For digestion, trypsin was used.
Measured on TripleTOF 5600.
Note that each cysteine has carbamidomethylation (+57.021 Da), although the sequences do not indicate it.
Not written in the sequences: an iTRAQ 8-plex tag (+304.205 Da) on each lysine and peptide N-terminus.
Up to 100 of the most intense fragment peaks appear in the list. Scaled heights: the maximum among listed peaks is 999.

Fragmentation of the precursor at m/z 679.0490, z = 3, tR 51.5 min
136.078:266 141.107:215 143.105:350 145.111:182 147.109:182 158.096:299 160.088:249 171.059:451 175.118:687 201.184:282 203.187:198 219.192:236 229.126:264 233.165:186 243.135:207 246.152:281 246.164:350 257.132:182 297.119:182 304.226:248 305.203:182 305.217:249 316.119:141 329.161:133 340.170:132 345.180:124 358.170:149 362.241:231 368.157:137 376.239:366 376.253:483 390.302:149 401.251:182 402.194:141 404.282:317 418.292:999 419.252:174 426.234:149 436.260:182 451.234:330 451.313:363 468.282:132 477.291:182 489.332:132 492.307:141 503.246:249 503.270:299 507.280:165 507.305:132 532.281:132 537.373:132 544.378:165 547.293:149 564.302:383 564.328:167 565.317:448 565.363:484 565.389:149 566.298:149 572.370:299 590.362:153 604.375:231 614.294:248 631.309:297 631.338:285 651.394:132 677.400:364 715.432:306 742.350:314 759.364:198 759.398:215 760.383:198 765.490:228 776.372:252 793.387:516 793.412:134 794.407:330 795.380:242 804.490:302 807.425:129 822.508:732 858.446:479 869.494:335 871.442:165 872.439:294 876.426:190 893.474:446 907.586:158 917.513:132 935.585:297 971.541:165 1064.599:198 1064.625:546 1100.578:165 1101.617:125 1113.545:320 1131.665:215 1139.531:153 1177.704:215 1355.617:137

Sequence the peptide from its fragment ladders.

Precursor (3+) at m/z 679.0490: neutral mass 2034.125 Da.

y ions: C-terminus first, starting mass water plus a proton (19.018):
y1 175.118: +156.100 = R
y2 246.152: +71.034 = A
y? 631.309: +385.157 = a gap of unknown composition
y? 759.364: +128.055 = Q
y? 858.446: +99.082 = V
y? 971.541: +113.095 = L/I
y? 1100.578: +129.037 = E
From the last y ion to the whole peptide (MH+): 934.55 = a gap of unknown composition

b-ion series, N-terminus onward, starting at 1.007 (a proton):
b1 418.292: +417.285 = L/I with the terminal +304.21
b2 565.363: +147.071 = F
b4 765.490: +200.127 = maybe L/I + S, or T + V; order not shown
b5 822.508: +57.018 = G
b6 935.585: +113.077 = L/I
b7 1064.625: +129.040 = E
b8 1177.704: +113.079 = L/I

Putting the steps together: LF(200.127 Da)GLELVQ(385.157 Da)AR. This is not a full sequence. Read L as L or I.

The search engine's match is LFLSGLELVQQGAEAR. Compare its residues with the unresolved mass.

200.127: LS, 200.116 by calculation
385.157: QGAE, 385.160 by calculation
Whole peptide: calculated 2034.142 Da, measured 2034.125.

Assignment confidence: 0.99
Assigned peaks:
mz,ion
418.292,b1
822.508,b5
175.118,y1
1064.625,b7
565.363,b2
858.446,y8
742.350,y7-NH3
804.490,b5-H2O
631.309,y6
935.585,b6
246.152,y2
229.126,y2-NH3
614.294,y6-NH3
765.490,b4
1177.704,b8
759.364,y7
971.541,y9
1100.578,y10
907.586,a6
358.170,y3-NH3
390.302,a1
537.373,a2